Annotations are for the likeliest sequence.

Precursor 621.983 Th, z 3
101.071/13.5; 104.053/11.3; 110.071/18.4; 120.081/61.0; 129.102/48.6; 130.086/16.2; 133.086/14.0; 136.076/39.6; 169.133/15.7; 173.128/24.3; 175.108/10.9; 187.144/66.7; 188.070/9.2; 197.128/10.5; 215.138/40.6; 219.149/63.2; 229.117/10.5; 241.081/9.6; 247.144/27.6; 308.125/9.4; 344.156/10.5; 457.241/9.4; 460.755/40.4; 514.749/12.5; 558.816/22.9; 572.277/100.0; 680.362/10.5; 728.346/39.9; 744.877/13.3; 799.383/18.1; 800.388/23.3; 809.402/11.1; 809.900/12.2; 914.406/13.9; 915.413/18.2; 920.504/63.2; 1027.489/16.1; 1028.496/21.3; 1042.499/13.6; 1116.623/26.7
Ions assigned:
  920.504 y(8)
  460.755 y(8)^2+
  1116.623 y(10) +PV
  558.816 y(10)^2+
  680.362 y(13)^2+ +DGA
  744.877 y(14)^2+ +E
  809.402 y(15)^2+ +E
  247.144 b(2) +VF
  800.388 y(15)-H2O^2+
  219.149 a(2)
  101.071 immonium Q
  110.071 immonium H
  120.081 immonium F
  809.900 y(15)^2+ 13C
Peptide: VFEEDGAPVPALRQHAQ (confidence 0.90)
Modified residues: none
Elemental formula: C82H126N24O26
Calculated monoisotopic mass: 1862.9275 Da
Backbone bonds with an ion: 5 of 16
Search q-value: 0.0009
Organism: Homo sapiens
Observed mass: 1862.927 Da

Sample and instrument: The sample under study is from Homo sapiens. Proteins were proteolysed with chymotrypsin. Acquisition: HCD on Q Exactive Plus.